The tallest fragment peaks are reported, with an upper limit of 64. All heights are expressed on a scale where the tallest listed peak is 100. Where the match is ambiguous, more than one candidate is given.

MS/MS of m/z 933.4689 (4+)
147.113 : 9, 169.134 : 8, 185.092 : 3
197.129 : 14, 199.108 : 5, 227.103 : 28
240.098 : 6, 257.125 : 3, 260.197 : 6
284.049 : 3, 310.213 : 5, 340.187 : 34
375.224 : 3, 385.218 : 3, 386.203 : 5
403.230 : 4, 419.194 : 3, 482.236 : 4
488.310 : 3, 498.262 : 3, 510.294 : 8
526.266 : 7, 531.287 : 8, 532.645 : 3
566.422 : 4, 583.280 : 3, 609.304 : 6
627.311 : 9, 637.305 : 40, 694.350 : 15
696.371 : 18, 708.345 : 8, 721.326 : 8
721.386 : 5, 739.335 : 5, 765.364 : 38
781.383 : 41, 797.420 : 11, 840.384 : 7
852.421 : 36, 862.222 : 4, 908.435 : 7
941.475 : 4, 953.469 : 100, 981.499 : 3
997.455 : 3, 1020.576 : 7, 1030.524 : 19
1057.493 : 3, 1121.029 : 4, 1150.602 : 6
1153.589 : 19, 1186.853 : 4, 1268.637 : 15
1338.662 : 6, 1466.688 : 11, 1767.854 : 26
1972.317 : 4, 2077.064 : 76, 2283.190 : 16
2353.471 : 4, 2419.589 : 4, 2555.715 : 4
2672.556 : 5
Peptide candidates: {"AVPEIWTPAGQQSSTTPVLGPSSTANSITASYQQQK": 0.90}
Mods: none
Chemical formula: C162H256N44O57
Calculated monoisotopic mass: 3729.8486 Da
Explained intensity: 68%
From protein: Elongator complex protein 1 (Elp1, Q7TT37)
Protein positions: 1270-1305
Neutral mass: 3729.846 Da
Fragment assignments:
  147.113 y1
  169.134 internal VP-CO
  185.092 internal PS
  197.129 internal VP
  199.108 internal TP
  227.103 internal PE
  257.125 internal QQ
  310.213 internal PVL
  340.187 internal PEI
  385.218 y3-H2O
  386.203 y3-NH3
  403.230 y3
  482.236 internal PAGQQ
  510.294 b5
  526.266 internal PEIW
  531.287 y4
  627.311 internal PEIWT
  694.350 y5
  696.371 b6
  781.383 y6
  797.420 b7
  852.421 y7
  953.469 y8
  981.499 y19-H2O 2+
  1030.524 y20-NH3 2+
  1150.602 b11
  1153.589 y10
  1338.662 y12
  1767.854 y17
  2077.064 y20

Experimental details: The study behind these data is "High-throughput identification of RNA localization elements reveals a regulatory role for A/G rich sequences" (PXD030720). The sample derives from Mus musculus. Desthiobiotinylated in vitro transcribed RNA probes on streptavidin beads incubated with differentiated CAD or N2a cell lysate; eluates TCA-precipitated, microwave-assisted trypsin digestion; nanoAcquity UPLC with Q Exactive, HCD; MaxQuant label-free. Sample details: material: RNA pull-down eluate from differentiated neuronal cell lysate; extract: desthiobiotinylated RNA affinity purification. Digestion was done with trypsin. Instrument: Q Exactive HF. Charge deconvolution was applied to those fragments whose charge was readable.